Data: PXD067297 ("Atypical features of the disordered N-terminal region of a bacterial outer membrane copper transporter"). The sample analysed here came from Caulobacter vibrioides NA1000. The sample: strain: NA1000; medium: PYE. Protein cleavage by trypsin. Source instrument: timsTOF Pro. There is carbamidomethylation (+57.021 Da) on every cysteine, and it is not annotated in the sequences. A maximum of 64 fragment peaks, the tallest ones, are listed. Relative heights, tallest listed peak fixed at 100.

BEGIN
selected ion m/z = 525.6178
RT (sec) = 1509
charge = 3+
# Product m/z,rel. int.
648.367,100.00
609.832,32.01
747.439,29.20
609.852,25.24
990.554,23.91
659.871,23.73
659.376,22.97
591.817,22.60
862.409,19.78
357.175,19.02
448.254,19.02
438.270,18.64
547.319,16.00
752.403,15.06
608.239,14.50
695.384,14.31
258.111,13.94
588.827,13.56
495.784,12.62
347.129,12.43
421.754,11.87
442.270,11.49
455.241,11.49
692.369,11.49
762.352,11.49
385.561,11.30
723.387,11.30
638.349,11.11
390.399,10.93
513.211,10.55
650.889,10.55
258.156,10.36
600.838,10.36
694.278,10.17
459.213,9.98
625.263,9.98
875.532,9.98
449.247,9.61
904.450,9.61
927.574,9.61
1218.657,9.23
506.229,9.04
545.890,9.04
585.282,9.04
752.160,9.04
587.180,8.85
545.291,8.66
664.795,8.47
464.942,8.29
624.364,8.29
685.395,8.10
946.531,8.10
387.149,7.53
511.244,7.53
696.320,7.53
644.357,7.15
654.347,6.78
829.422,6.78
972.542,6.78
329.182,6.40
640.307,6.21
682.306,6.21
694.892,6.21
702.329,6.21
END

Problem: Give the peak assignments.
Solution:
y4: 448.254
y5: 547.319
y6: 648.367
y7: 747.439
y8: 875.532
y8 2+: 438.270
y9: 990.554
y9 2+: 495.784
y11: 1218.657
y11 2+: 609.832
y12 2+: 659.376
y13 2+: 694.892
y14 2+: 752.403
b3: 258.111
b4: 357.175
b6: 585.282
y2-H2O: 258.156
y9-H2O: 972.542
y11-H2O 2+: 600.838
b7-H2O: 682.306
b9-H2O 2+: 455.241
a4: 329.182

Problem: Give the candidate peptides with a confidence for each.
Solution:
- ADAVEVDKVTVTATR (99%)

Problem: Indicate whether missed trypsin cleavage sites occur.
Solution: 1: after K8.

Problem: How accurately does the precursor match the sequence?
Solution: The expected m/z is 525.6177, making the error +0.3 ppm.

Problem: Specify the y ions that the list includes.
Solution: y4, y5, y6, y7, y8, y9, y11, y12, y13 and y14.